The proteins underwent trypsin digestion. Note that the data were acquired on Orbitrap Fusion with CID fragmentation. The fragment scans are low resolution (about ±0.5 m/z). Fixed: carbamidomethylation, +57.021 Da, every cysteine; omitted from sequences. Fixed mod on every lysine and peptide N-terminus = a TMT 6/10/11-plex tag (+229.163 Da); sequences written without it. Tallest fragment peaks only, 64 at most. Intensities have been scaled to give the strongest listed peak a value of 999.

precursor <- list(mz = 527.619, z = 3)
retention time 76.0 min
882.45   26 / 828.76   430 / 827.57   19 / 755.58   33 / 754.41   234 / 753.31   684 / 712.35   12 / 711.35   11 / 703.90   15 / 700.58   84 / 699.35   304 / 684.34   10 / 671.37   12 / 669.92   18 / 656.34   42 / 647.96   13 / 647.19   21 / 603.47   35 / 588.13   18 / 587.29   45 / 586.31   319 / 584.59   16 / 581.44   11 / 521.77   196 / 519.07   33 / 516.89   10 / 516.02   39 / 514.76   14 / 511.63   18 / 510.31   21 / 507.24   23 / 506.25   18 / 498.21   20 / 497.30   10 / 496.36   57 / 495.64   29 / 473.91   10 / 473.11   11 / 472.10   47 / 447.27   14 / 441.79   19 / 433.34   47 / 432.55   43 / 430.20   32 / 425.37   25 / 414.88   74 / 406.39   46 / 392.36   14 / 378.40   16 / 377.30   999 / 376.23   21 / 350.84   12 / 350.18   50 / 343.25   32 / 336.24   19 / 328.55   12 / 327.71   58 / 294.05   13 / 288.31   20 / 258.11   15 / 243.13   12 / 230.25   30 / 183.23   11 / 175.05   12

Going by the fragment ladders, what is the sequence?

Precursor (3+) at m/z 527.619: neutral mass 1579.835 Da.

The y series goes from the C-terminus, and its starting value is water plus a proton (19.018):
y2 288.31: +269.29 = a gap consistent with L/I + R
y3 425.37: +137.06 = H
y4 496.36: +70.99 = A
y5 656.34: +159.98 = C(+57.02)
y6 753.31: +96.97 = P
y7 882.45: +129.14 = E
Remaining mass between the last y ion and MH+: 698.39 = a gap, not read here

The b ions, taken from the N-terminus, build up from a proton (1.007):
b1 343.25: +342.24 = L/I with the terminal +229.16
b2 472.10: +128.85 = E
b3 586.31: +114.21 = N
b4 699.35: +113.04 = L/I

Result: LENLEPCAH[269.29], incomplete where a mass is shown. Mass does not tell L from I, so L stands for either.

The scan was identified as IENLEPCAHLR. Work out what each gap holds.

269.29 = LR (calculated 269.185)
The peptide's calculated mass is 1579.834 Da.

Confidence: 99%
Marked peaks: 288.31 y(2) | 425.37 y(3) | 496.36 y(4) | 656.34 y(5) | 753.31 y(6) | 377.30 y(6)++ | 882.45 y(7) | 498.21 y(8)++ | 343.25 b(1) | 472.10 b(2) | 586.31 b(3) | 699.35 b(4) | 414.88 b(5)++ | 521.77 p-H2O+++ | 473.11 b(2) isotope | 497.30 y(4) isotope | 587.29 b(3) isotope | 754.41 y(6) isotope